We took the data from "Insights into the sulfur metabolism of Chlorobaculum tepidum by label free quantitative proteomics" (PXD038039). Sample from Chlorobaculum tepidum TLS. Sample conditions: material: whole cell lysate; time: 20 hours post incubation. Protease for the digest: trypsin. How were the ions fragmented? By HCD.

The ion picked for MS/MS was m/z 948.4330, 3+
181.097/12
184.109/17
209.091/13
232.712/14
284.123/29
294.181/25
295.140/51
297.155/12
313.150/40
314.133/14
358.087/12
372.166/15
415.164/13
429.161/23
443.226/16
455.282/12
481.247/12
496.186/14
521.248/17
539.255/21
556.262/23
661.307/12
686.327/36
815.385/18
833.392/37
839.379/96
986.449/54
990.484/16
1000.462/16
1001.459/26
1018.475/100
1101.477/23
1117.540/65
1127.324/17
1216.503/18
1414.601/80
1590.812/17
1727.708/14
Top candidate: NTVSHFFNAVPSQPTDDFPADMMFK (very strong)
Modifications: none; Elemental formula: C128H183N31O39S2; Calculated monoisotopic mass: 2842.2731 Da; Precursor error: +1.4 ppm; Backbone bonds with an ion: 12 of 24; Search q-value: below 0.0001; From protein: Protoporphyrinogen oxidase, putative (CT1898, Q8KB91); Taxon: Chlorobaculum tepidum; Neutral mass: 2842.277 Da; Order not fixed by the main ion series: N1-H5, N8-A9, P11-Q13, P14-T15, P19-D21, F24-K25
Fragment annotation: y2+ = 294.181, y4+ = 556.262, y7+ = 839.379, y8+ = 986.449, y9+ = 1101.477, y10+ = 1216.503, y12+ = 1414.601, b5+ = 539.255, b6+ = 686.327, b7+ = 833.392, b9+ = 1018.475, b10+ = 1117.540, b3-H2O+ = 297.155, b5-H2O+ = 521.248, b7-H2O+ = 815.385, b9-H2O+ = 1000.462, a9+ = 990.484, int(PAD) = 284.123, int(PSQ-H2O) = 295.140, int(PSQ) = 313.150, int(PTD) = 314.133, int(SHF) = 372.166, int(PADM) = 415.164, int(PTDD) = 429.161